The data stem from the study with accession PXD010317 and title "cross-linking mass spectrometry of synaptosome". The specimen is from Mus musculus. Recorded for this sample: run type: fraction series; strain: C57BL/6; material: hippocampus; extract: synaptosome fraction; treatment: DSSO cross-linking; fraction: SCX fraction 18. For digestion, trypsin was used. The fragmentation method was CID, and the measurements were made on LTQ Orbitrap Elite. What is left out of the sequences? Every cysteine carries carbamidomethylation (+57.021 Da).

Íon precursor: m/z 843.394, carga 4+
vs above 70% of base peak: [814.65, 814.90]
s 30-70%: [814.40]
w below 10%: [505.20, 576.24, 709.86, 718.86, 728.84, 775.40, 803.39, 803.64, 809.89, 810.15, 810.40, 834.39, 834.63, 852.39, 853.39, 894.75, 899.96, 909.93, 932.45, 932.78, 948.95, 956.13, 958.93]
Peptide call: RAEMNGLAAQGRYEGSGDGGAAAQSLYIAN[Deamidated]HAY
Confidence: tentative, 50%
Measured neutral mass: 3369.547 Da
Annotated peaks:
y4 505.20
y5 +A 576.24
y7 +YI 852.39
b13++ 709.86
b27+++ 894.75
b28+++ +I 932.45
b29+++ +A 956.13
b28+++ isotope 932.78